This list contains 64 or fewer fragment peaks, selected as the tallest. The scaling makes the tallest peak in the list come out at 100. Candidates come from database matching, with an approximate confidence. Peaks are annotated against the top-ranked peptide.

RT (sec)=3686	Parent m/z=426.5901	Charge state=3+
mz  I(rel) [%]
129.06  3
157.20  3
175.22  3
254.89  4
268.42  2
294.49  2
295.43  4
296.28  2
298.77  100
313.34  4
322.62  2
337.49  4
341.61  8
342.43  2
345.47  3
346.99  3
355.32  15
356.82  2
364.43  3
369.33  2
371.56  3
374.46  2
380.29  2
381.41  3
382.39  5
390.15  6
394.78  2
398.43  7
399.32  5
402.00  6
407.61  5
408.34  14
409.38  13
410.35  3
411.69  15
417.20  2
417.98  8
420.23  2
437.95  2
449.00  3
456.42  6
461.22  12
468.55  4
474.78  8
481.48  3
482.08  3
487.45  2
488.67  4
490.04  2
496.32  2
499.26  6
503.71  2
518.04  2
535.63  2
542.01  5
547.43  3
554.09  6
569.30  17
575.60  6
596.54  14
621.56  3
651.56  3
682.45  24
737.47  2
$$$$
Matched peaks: 175.22 y1 +R; 499.26 y5; 596.54 y6 +P; 298.77 y6^2; 355.32 y7^2 +I; 411.69 y8^2 +L; 461.22 y9^2 +V; 129.06 b2 +GA; 456.42 b5 +DLV; 569.30 b6 +L; 682.45 b7 +I
ID: GADLVLIPAGVPR 99%
Molecular formula: C58H100N16O16 | Calculated monoisotopic mass: 1276.7503 Da | Explained intensity: 51% | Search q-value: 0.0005 | Order not fixed by the main ion series: G1-A2, D3-L4, A9-P12

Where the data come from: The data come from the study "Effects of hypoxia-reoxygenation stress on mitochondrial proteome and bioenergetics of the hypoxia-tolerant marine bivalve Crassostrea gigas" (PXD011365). Taxon: Magallana gigas. Sample conditions: material: gill mitochondria. The enzyme used for digestion was trypsin. Fragmentation was done with CID. Expect fragment mass errors of up to 0.5 m/z.